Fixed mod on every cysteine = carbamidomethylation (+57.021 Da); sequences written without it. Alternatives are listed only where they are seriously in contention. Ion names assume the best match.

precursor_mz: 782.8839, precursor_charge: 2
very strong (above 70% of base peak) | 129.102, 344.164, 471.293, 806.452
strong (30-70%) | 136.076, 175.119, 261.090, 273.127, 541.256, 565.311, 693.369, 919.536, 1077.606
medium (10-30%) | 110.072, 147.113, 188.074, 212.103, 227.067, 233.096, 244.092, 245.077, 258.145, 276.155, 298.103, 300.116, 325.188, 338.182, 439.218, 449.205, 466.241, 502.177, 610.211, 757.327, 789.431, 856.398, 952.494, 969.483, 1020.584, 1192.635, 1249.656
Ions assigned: 175.119 = y(1) +R, 338.182 = y(2) +Y, 466.241 = y(3) +Q, 565.311 = y(4) +V, 693.369 = y(5) +Q, 806.452 = y(6) +L, 919.536 = y(7) +I, 1020.584 = y(8) +T, 1077.606 = y(9) +G, 1192.635 = y(10) +N(+0.98), 1249.656 = y(11) +G, 245.077 = b(2) +ED, 789.431 = y(6)-NH3, 227.067 = b(2)-H2O, 298.103 = b(3)-H2O, 244.092 = int. DAG, 136.076 = imm(Y)
Assignment: EDAGN(+0.98)GTILQVQYR
Confidence: firm, 99%
Also possible: none
Elemental formula: C66H105N19O25; Precursor mass error: +0.2 ppm; Share of listed intensity explained: 42%; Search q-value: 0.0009

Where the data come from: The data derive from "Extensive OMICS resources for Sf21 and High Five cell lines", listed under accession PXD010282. Species in the dataset: Spodoptera frugiperda and Trichoplusia ni. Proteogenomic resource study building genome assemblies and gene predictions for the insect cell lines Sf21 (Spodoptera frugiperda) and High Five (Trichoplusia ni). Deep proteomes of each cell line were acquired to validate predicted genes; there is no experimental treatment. Proteins were digested with trypsin. Fragment peaks have been charge-reduced to 1+ wherever their charge could be determined.